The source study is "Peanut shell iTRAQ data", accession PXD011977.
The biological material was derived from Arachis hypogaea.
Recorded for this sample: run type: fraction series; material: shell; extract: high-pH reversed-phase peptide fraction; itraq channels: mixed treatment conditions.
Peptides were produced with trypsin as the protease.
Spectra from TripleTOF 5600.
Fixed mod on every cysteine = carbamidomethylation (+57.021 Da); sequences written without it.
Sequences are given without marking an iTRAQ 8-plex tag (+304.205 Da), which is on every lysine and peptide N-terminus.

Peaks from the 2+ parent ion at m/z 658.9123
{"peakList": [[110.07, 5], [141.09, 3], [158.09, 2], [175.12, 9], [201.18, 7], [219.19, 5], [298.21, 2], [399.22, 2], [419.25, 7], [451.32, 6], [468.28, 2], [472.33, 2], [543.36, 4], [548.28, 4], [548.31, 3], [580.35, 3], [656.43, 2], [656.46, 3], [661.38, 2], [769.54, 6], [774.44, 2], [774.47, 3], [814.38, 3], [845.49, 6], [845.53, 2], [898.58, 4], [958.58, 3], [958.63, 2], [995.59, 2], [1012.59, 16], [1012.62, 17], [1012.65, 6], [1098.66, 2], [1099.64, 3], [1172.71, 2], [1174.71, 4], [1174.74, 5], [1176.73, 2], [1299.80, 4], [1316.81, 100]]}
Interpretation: NEILALLAR [99%]
Elemental formula: C52[13C]7H105N16[15N]O16
Monoisotopic mass: 1315.8130 Da
Precursor mass error: -2.3 ppm
Matched intensity: 58%
Bonds covered: 7 of 8
Order not shown by the fragments: L7-A8
Interpreted peaks: y1-17 at 158.09, y1 at 175.12, int. ILA at 298.21, b1 at 419.25, y4 at 472.33, y5 at 543.36, b2 at 548.31, y6 at 656.43, b3 at 661.38, y7 at 769.54, b4 at 774.47, b5 at 845.49, y8 at 898.58, b6 at 958.58, parent at 1316.81